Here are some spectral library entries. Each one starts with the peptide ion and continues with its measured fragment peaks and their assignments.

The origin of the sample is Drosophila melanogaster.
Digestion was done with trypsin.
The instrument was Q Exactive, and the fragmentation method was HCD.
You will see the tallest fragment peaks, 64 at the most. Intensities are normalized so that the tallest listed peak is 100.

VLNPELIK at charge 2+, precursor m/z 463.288
185.165: 100 a2
120.081: 92
110.071: 82
129.102: 78 y1-H2O
136.076: 56
173.128: 55
147.113: 48 y1
599.376: 45 y5
340.186: 43 internal PEL
175.119: 42
543.288: 41
713.418: 39 y6
360.029: 34
387.198: 33
201.123: 32
213.159: 31 b2
130.086: 30 y1-NH3
454.229: 29 internal LNPE
630.319: 26
227.102: 25
157.133: 24
162.091: 24
341.145: 23 internal NPE
212.103: 23
199.180: 20
530.329: 19
141.102: 18
159.112: 17
249.123: 16
187.108: 16
359.029: 14
373.280: 14 y3
361.025: 14
288.202: 14
102.055: 14 imm E
159.091: 14
228.134: 13
187.144: 12
260.196: 12 y2
192.101: 12
470.263: 12
284.171: 11
244.165: 11
183.149: 11
826.501: 10 y7
101.071: 10
115.087: 10
185.129: 10
437.203: 10
739.388: 10
204.134: 10
261.124: 9
235.121: 9
417.247: 9
277.117: 9
169.097: 8
183.113: 8
130.097: 8
215.139: 8
226.118: 8
724.485: 8
167.055: 8
373.212: 7
625.320: 7
Chance of being right: 0.99

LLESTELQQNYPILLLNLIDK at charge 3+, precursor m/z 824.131
136.076: 100 imm Y
120.081: 47
1151.739: 42 y10
199.180: 35 a2
227.175: 33 b2
183.149: 29 internal PI-CO
941.606: 29 y8
211.144: 29 internal PI
129.102: 25 y1-H2O
110.071: 25
101.071: 24 imm Q
324.227: 20 internal PIL
485.249: 20
147.113: 18 y1
262.139: 18 y2
244.165: 18
828.515: 18 y7
228.134: 18 internal LN
470.332: 17
715.431: 16 y6
102.055: 16 imm E
186.124: 16
602.351: 16 y5
133.086: 15
341.217: 15 internal LLN
237.134: 13
851.434: 13
673.332: 13 b6
130.086: 13 y1-NH3
437.312: 12 internal PILL
201.123: 11 internal ID-CO
229.117: 11 internal ID
187.144: 11
375.224: 11 y3
214.119: 11
342.177: 7
1156.567: 7 b10
159.091: 7
1028.650: 7
1153.720: 6
242.149: 6 internal LQ
215.139: 6
683.343: 6
173.129: 6
159.113: 6
185.092: 6
915.581: 6
655.327: 6 b6-H2O
454.302: 6 internal LLLN
505.243: 6
243.109: 6 internal QN
777.518: 5
175.119: 5
576.374: 5 y10++
169.133: 5
665.335: 5
104.053: 5
869.438: 5
1291.593: 5
716.446: 5
119.050: 4
739.355: 4
201.086: 4
200.139: 4 internal LN-CO
Chance of being right: 0.99

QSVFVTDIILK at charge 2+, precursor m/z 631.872
120.081: 100 imm F
702.439: 31 y6
129.102: 25 y1-H2O
260.197: 25 y2
147.113: 25 y1
282.181: 22
198.087: 21 b2-H2O
801.508: 20 y7
948.575: 20 y8
136.076: 19
201.123: 18 internal VT
788.426: 18
297.155: 17 b3-H2O
110.072: 16
759.367: 16 b7-H2O
216.098: 16 b2
187.144: 16
330.165: 16 internal TDI
101.071: 15 a1
219.150: 14 internal VF-CO
373.280: 13 y3
872.450: 12 b8-H2O
175.119: 11
130.086: 11 y1-NH3
171.076: 11
443.249: 10 internal TDII
315.166: 10 b3
429.238: 10 internal VTDI
188.103: 10 a2
298.138: 10 b3-NH3
623.368: 9 prec-H2O++ iso1
233.165: 9
486.365: 9 y4
622.866: 9 prec-H2O++
247.144: 9 internal VF
300.192: 9
445.207: 9 b4-NH3
576.302: 9
463.218: 9 internal FVTD
280.129: 8
215.139: 8
170.092: 7
227.175: 7 internal II
417.213: 7
901.513: 7
1047.646: 6 y9
279.146: 6
464.268: 6
199.071: 6 b2-NH3
985.533: 6 b9-H2O
173.128: 6 internal VT-CO
211.144: 6
365.189: 6
102.055: 6
199.181: 5 internal II-CO
126.055: 5
229.118: 5 internal DI
252.134: 5
701.396: 5
159.113: 5 internal SV-CO
563.334: 5
601.392: 5 y5
187.108: 5 internal SV
183.149: 5
Chance of being right: 0.99